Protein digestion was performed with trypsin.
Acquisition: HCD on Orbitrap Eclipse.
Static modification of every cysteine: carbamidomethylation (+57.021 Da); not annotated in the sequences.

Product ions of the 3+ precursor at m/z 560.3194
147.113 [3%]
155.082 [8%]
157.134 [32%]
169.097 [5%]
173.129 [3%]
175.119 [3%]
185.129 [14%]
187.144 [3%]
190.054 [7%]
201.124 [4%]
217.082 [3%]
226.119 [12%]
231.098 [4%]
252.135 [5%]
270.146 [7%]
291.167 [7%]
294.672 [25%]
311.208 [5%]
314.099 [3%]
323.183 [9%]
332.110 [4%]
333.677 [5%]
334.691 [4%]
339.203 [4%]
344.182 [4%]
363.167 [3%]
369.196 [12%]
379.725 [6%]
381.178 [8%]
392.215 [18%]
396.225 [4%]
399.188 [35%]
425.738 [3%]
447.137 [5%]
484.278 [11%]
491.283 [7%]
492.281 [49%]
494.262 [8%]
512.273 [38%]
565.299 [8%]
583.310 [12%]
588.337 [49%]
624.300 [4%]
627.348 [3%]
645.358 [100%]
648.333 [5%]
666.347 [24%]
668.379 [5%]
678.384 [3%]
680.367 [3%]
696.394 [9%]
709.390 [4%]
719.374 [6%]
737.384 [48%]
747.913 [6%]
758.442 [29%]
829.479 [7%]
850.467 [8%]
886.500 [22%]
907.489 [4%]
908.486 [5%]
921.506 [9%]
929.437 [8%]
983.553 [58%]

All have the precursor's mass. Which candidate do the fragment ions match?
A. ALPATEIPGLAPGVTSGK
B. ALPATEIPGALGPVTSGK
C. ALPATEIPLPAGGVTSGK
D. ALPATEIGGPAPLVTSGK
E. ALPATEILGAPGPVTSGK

B, that is, ALPATEIPGALGPVTSGK. Matched b and y ions stand at 15 for A, 20 for B, 11 for C, 11 for D and 14 for E.

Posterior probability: 0.99
What each peak is: y7 645.358 | y11 983.553 | y11 2+ 492.281 | y6 588.337 | int(PATEI) 512.273 | int(PATE) 399.188 | a2 157.134 | y8 758.442 | y6 2+ 294.672 | y10 886.500 | y4 392.215 | b2 185.129 | b6 583.310 | int(PGA) 226.119 | y7 2+ 323.183 | b7 696.394 | b10 921.506 | int(PG) 155.082 | b6-H2O 565.299 | b9 850.467 | y3 291.167 | int(PAT) 270.146 | y9 829.479 | y5 491.283 | y8 2+ 379.725 | y16 2+ 747.913 | int(PA) 169.097 | int(PAT-H2O) 252.135 | int(IPGA) 339.203 | int(TE) 231.098 | int(VT) 201.124 | int(PGALG) 396.225 | int(TEI) 344.182 | b7-H2O 678.384 | int(VT-CO) 173.129 | y1 147.113 | y7-H2O 627.348